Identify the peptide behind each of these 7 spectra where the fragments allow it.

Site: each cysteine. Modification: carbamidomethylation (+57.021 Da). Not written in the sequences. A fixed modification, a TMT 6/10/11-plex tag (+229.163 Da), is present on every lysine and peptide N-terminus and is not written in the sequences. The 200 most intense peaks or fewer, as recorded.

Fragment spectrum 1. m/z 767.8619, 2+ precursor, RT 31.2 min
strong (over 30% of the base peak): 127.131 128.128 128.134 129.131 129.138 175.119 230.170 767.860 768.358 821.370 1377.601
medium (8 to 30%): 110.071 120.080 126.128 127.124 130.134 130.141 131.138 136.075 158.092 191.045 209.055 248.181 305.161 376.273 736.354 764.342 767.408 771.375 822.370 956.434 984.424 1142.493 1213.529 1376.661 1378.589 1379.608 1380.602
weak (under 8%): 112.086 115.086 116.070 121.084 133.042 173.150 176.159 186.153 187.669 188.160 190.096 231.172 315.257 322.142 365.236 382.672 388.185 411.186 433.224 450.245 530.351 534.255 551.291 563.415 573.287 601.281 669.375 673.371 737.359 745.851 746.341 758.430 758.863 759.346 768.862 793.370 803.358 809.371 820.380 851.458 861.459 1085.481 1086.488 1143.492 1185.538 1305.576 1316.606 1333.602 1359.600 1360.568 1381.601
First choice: EGYYGYTGAFR with a sodium ion in place of a proton (+21.982 Da) (unlocalised) (90%)
Fragment annotation: y(1) at 175.119; y(4) at 450.245; y(5) at 551.291; y(7) at 771.375; b(3) at 601.281; b(4) at 764.342; b(5) at 821.370; b(6) at 984.424; b(7) at 1085.481; b(8) at 1142.493; b(9) at 1213.529; y(1)-NH3 at 158.092; y(2)-NH3 at 305.161; y(4)-NH3 at 433.224; b(4)-H2O at 746.341; b(5)-H2O at 803.358; a(3) at 573.287; a(5) at 793.370; a(6) at 956.434; a(9) at 1185.538; parent-H2O²⁺ at 758.863; parent-NH3²⁺ at 759.346; parent²⁺ at 767.860; int GYT at 322.142; immonium R-NH3 at 112.086; immonium F at 120.080; immonium Y at 136.075; whole tag at 230.170; reporter ion at 126.128; reporter ion at 127.124; reporter ion at 127.131; reporter ion at 128.128; reporter ion at 128.134; reporter ion at 129.131; reporter ion at 129.138; reporter ion at 130.134; reporter ion at 130.141; reporter ion at 131.138; immonium F+i at 121.084; whole tag+i at 231.172; parent²⁺+i at 768.358; parent²⁺+2i at 768.862; b(5)+i at 822.370; b(7)+i at 1086.488; b(8)+i at 1143.492

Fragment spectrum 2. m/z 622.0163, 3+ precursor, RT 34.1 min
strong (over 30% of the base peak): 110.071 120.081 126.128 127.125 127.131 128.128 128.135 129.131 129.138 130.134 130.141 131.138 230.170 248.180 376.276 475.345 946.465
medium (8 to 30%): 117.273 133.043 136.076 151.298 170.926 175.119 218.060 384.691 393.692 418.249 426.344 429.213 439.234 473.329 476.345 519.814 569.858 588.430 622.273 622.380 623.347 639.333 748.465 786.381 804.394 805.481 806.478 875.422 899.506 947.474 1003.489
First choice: STSEST(-h2o)AALGCLVK (25%) or STSE(-h2o)STAALGCLVK (20%) or STSES(-h2o)TAALGCLVK (20%) or STS(-h2o)ESTAALGCLVK (20%)
Fragment annotation (best match): y(1) at 376.276; y(2) at 475.345; y(3) at 588.430; y(4) at 748.465; y(5) at 805.481; b(2) at 418.249; b(6) at 804.394; b(7) at 875.422; b(8) at 946.465; b(6)-H2O at 786.381; int GC at 218.060; immonium C(cam) at 133.043; whole tag at 230.170; reporter ion at 126.128; reporter ion at 127.125; reporter ion at 127.131; reporter ion at 128.128; reporter ion at 128.135; reporter ion at 129.131; reporter ion at 129.138; reporter ion at 130.134; reporter ion at 130.141; reporter ion at 131.138; y(2)+i at 476.345; y(5)+i at 806.478; b(8)+i at 947.474

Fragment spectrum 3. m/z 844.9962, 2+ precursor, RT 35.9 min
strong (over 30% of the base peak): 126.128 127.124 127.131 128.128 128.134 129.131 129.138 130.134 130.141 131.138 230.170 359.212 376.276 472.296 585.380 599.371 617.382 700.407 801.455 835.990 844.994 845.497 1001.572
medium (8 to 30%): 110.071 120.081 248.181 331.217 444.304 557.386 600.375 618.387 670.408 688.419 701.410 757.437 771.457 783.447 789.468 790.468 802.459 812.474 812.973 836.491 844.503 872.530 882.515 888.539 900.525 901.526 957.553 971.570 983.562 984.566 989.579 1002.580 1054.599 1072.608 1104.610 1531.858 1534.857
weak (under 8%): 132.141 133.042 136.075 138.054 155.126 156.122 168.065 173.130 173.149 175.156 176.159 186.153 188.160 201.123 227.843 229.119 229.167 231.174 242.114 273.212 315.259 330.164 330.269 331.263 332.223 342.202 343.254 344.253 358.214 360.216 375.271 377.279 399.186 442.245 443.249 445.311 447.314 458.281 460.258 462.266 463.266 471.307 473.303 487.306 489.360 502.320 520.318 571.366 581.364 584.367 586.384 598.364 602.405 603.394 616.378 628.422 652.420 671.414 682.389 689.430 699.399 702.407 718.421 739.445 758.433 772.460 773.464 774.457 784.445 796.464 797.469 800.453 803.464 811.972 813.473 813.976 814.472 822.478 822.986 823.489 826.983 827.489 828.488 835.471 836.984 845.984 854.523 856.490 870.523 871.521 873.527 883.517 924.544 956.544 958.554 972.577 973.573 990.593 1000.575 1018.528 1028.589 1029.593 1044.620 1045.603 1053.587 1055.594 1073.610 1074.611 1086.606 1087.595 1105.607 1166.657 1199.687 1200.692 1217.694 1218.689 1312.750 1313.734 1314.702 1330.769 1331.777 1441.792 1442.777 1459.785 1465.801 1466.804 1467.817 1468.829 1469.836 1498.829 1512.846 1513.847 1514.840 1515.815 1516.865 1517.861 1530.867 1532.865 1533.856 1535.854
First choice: ELLDTVTAP(ox)QK (75%)
Fragment annotation: y(1) at 376.276; y(3) at 617.382; y(4) at 688.419; y(5) at 789.468; y(6) at 888.539; y(7) at 989.579; y(8) at 1104.610; y(9) at 1217.694; y(10) at 1330.769; b(1) at 359.212; b(2) at 472.296; b(3) at 585.380; b(4) at 700.407; b(5) at 801.455; b(6) at 900.525; b(7) at 1001.572; b(8) at 1072.608; y(2)-NH3 at 487.306; y(3)-H2O at 599.371; y(4)-H2O at 670.408; y(5)-H2O at 771.457; y(6)-H2O at 870.523; y(7)-H2O at 971.570; y(8)-H2O at 1086.606; y(9)-H2O at 1199.687; b(5)-H2O at 783.447; b(6)-H2O at 882.515; b(7)-H2O at 983.562; b(8)-H2O at 1054.599; a(1) at 331.217; a(2) at 444.304; a(3) at 557.386; a(5) at 773.464; a(6) at 872.530; a(7) at 973.573; a(8) at 1044.620; parent-H2O²⁺ at 835.990; parent²⁺ at 844.994; int TV-CO at 173.130; int TV at 201.123; int LD at 229.119; int P(ox)Q at 242.114; int LDT at 330.164; int LLD at 342.202; int LLDT at 443.249; whole tag at 230.170; reporter ion at 126.128; reporter ion at 127.124; reporter ion at 127.131; reporter ion at 128.128; reporter ion at 128.134; reporter ion at 129.131; reporter ion at 129.138; reporter ion at 130.134; reporter ion at 130.141; reporter ion at 131.138; reporter ion+i at 132.141; whole tag+i at 231.174; a(1)+i at 332.223; b(1)+i at 360.216; y(1)+i at 377.279; a(2)+i at 445.311; b(2)+i at 473.303; b(3)+i at 586.384; y(3)-H2O+i at 600.375; y(3)+i at 618.387; y(4)-H2O+i at 671.414; b(4)+i at 701.410; y(5)-H2O+i at 772.460; b(5)-H2O+i at 784.445; y(5)+i at 790.468; b(5)+i at 802.459; b(5)+2i at 803.464; parent-H2O²⁺+i at 836.491; parent²⁺+i at 845.497; y(6)-H2O+i at 871.521; a(6)+i at 873.527; b(6)-H2O+i at 883.517; b(6)+i at 901.526; y(7)-H2O+i at 972.577; b(7)-H2O+i at 984.566; b(7)+i at 1002.580; b(8)-H2O+i at 1055.594; b(8)+i at 1073.610; b(8)+2i at 1074.611; y(8)+i at 1105.607; y(9)-H2O+i at 1200.692; y(9)+i at 1218.689; y(10)+i at 1331.777

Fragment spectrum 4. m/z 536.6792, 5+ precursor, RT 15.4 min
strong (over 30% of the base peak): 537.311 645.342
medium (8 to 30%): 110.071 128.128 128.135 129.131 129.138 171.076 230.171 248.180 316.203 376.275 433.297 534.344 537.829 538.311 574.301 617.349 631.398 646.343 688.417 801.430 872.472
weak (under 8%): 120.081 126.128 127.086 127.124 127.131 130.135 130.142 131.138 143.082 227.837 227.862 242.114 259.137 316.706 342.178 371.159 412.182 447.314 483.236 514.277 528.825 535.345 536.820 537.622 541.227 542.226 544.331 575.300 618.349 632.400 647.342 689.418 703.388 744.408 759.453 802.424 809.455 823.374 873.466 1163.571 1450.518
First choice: GETGAVGAP(ox)GAP(ox)GPP(ox)GSP(ox)GP(ox)AGPTGK (15%) or GETGAVGAP(ox)GAP(ox)GP(ox)P(ox)GSP(ox)GPAGPTGK (15%)
Fragment annotation (best match): y(1) at 376.275; y(2) at 433.297; y(3) at 534.344; y(4) at 631.398; y(4)²⁺ at 316.203; y(5) at 688.417; y(6) at 759.453; b(4) at 574.301; b(5) at 645.342; b(6) at 744.408; b(7) at 801.430; b(8) at 872.472; a(5) at 617.349; int P(ox)G-CO at 143.082; int P(ox)G at 171.076; int GAP(ox) at 242.114; int P(ox)GAP(ox)G at 412.182; int P(ox)GSP(ox)GP(ox) at 541.227; whole tag at 230.171; reporter ion at 126.128; reporter ion at 127.124; reporter ion at 127.131; reporter ion at 128.128; reporter ion at 128.135; reporter ion at 129.131; reporter ion at 129.138; reporter ion at 130.135; reporter ion at 130.142; reporter ion at 131.138; y(4)²⁺+i at 316.706; y(3)+i at 535.345; int P(ox)GSP(ox)GP(ox)+i at 542.226; b(4)+i at 575.300; a(5)+i at 618.349; y(4)+i at 632.400; b(5)+i at 646.343; b(5)+2i at 647.342; y(5)+i at 689.418

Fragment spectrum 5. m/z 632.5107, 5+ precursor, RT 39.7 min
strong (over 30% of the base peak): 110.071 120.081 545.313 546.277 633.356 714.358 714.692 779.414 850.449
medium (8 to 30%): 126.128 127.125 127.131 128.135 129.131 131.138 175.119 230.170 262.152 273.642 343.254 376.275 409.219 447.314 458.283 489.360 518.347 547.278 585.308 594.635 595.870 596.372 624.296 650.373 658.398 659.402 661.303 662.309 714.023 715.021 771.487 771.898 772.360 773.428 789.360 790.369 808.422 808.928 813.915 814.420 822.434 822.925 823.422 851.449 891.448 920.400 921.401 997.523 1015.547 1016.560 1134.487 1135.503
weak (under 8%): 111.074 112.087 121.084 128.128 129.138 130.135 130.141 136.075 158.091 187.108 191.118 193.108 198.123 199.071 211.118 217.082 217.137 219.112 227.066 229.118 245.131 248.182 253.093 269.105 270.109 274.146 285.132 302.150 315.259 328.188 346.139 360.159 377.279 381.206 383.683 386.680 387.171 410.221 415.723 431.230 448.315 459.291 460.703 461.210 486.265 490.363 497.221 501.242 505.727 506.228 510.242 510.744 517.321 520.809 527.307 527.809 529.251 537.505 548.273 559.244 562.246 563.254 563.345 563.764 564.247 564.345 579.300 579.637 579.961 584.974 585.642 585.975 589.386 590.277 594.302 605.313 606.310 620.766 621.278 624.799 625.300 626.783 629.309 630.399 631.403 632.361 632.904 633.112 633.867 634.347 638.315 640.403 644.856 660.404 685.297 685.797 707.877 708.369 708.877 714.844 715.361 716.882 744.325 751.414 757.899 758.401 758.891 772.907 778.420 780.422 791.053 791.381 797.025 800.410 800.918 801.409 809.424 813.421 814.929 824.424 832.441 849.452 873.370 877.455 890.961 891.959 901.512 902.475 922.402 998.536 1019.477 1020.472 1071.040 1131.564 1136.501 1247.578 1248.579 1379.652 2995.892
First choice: IDSLLEN(deam)DRQQTHMLDVMQDHFSR (80%) or IDSLLENDRQQ(deam)THMLDVMQDHFSR (5%) or IDSLLENDRQ(deam)QTHMLDVMQDHFSR (5%)
Fragment annotation (best match): y(1) at 175.119; y(2) at 262.152; y(3) at 409.219; y(4) at 546.277; y(4)²⁺ at 273.642; y(5) at 661.303; y(6) at 789.360; y(7) at 920.400; y(7)²⁺ at 460.703; y(8) at 1019.477; y(8)²⁺ at 510.242; y(9) at 1134.487; y(10) at 1247.578; y(10)²⁺ at 624.296; b(1) at 343.254; b(2) at 458.283; b(3) at 545.313; b(4) at 658.398; b(5) at 771.487; b(7) at 1015.547; b(10)²⁺ at 707.877; b(11)²⁺ at 771.898; b(12)²⁺ at 822.434; b(13)²⁺ at 890.961; b(13)³⁺ at 594.302; b(16)³⁺ at 714.023; y(1)-NH3 at 158.091; y(4)-NH3 at 529.251; y(8)-H2O²⁺ at 501.242; y(9)-NH3²⁺ at 559.244; b(3)-H2O at 527.307; b(7)-H2O at 997.523; b(12)-H2O²⁺ at 813.421; b(12)-NH3²⁺ at 813.915; a(1) at 315.259; a(3) at 517.321; a(4) at 630.399; int ML-CO at 217.137; int LD at 229.118; int ML at 245.131; int DH at 253.093; int HM at 269.105; int HF at 285.132; int LDV at 328.188; int MLD at 360.159; int HMLD at 497.221; immonium H at 110.071; immonium R-NH3 at 112.087; immonium F at 120.081; whole tag at 230.170; reporter ion at 126.128; reporter ion at 127.125; reporter ion at 127.131; reporter ion at 128.128; reporter ion at 128.135; reporter ion at 129.131; reporter ion at 129.138; reporter ion at 130.135; reporter ion at 130.141; reporter ion at 131.138; immonium H+i at 111.074; immonium F+i at 121.084; y(4)²⁺+i at 274.146; y(3)+i at 410.221; y(8)²⁺+i at 510.744; y(4)+i at 547.278; b(13)³⁺+i at 594.635; y(10)²⁺+i at 624.799; y(10)²⁺+2i at 625.300; a(4)+i at 631.403; b(4)+i at 659.402; b(4)+2i at 660.404; y(5)+i at 662.309; b(16)³⁺+i at 714.358; b(16)³⁺+2i at 714.692; b(16)³⁺+3i at 715.021; y(6)+i at 790.369; b(12)-NH3²⁺+i at 814.420; b(12)-NH3²⁺+2i at 814.929; y(7)+i at 921.401; y(7)+2i at 922.402; y(8)+i at 1020.472; y(10)+i at 1248.579

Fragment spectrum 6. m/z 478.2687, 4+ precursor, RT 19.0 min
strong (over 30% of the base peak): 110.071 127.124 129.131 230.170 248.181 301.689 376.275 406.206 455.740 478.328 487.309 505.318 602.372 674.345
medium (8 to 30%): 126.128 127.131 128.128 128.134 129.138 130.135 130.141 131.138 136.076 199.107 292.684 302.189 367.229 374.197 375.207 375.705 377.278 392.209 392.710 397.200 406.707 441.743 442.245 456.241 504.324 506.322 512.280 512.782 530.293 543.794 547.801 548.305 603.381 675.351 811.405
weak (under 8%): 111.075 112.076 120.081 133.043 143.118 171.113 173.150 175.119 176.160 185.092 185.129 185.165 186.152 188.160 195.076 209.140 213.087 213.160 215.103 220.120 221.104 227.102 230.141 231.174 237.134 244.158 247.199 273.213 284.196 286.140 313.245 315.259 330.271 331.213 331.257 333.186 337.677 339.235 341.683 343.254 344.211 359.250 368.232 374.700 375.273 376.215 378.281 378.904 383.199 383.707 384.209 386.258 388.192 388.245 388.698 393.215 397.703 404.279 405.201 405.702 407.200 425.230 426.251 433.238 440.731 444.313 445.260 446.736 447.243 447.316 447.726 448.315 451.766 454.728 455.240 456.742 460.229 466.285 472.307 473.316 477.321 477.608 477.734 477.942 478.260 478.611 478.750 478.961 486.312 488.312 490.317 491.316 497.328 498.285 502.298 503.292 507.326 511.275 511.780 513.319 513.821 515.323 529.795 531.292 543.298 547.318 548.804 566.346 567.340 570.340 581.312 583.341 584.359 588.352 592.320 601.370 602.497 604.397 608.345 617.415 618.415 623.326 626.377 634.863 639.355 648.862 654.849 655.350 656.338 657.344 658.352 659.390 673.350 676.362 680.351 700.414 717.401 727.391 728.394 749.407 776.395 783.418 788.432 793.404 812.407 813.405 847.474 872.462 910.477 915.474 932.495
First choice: unknown

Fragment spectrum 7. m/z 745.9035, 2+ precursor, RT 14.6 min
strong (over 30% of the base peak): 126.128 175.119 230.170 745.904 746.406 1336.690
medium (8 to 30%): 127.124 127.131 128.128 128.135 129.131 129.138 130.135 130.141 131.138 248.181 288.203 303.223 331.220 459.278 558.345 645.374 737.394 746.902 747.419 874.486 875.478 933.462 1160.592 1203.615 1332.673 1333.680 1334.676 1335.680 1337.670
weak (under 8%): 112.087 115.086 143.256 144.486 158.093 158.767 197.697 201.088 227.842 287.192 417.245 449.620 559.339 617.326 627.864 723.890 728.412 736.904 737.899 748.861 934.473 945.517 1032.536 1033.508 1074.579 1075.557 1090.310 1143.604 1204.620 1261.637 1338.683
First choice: TQVSTQAEQ(deam)LR (99%)
Fragment annotation: y(1) at 175.119; y(2) at 288.203; y(3) at 417.245; y(5) at 617.326; y(8) at 933.462; y(9) at 1032.536; y(10) at 1160.592; b(1) at 331.220; b(2) at 459.278; b(3) at 558.345; b(4) at 645.374; b(6) at 874.486; b(7) at 945.517; b(8) at 1074.579; b(9) at 1203.615; y(1)-NH3 at 158.093; b(5)-H2O at 728.412; a(1) at 303.223; parent-H2O²⁺ at 736.904; parent-NH3²⁺ at 737.394; parent²⁺ at 745.904; int AE at 201.088; immonium R-NH3 at 112.087; whole tag at 230.170; reporter ion at 126.128; reporter ion at 127.124; reporter ion at 127.131; reporter ion at 128.128; reporter ion at 128.135; reporter ion at 129.131; reporter ion at 129.138; reporter ion at 130.135; reporter ion at 130.141; reporter ion at 131.138; parent-NH3²⁺+i at 737.899; parent²⁺+i at 746.406; parent²⁺+2i at 746.902; y(8)+i at 934.473; b(9)+i at 1204.620

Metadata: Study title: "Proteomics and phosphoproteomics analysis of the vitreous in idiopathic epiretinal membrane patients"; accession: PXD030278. Organism: Homo sapiens. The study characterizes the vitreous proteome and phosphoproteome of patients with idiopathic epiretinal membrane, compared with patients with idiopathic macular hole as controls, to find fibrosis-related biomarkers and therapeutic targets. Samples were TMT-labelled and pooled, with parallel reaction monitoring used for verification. Sample details: material: vitreous humor. Protease for the digest: trypsin. Fragmentation by HCD; spectra measured on Orbitrap Exploris 480.